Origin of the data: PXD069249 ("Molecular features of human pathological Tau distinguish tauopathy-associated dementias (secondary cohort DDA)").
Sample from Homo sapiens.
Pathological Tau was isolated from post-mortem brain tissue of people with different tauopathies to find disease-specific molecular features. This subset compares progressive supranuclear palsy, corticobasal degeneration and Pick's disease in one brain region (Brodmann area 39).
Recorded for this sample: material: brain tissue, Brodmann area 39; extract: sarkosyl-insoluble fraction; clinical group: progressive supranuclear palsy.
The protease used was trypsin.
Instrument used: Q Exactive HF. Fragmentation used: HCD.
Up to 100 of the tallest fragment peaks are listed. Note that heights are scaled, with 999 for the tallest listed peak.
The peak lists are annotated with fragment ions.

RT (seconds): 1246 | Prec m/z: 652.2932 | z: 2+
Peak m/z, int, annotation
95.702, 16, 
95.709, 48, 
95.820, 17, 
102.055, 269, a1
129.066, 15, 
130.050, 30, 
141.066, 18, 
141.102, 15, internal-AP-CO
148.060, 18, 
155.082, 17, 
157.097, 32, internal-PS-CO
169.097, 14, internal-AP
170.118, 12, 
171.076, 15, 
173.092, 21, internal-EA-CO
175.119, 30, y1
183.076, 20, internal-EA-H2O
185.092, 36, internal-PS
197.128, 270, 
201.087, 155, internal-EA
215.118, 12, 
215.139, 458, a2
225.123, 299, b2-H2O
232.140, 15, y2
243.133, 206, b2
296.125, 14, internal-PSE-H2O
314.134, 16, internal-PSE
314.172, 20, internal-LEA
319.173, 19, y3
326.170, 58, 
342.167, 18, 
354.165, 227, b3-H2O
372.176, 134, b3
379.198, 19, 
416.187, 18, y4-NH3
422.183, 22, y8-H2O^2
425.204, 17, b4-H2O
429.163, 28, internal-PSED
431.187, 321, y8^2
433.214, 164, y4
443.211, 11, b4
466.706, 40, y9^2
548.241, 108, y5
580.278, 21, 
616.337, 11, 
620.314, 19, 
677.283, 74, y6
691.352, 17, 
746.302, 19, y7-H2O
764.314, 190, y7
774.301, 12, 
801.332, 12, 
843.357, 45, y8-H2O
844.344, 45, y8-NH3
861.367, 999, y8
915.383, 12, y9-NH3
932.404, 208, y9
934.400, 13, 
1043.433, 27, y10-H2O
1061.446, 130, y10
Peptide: ELEAPSEDNSGR
Chance of being right: 99%
Lower-ranked matches: none close
Mods: none
Monoisotopic mass: 1302.5688 Da
Mass error: +2.3 ppm
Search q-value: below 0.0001
Protein match: Brevican core protein (BCAN, Q96GW7)
Taxon: Homo sapiens
Observed mass: 1302.572 Da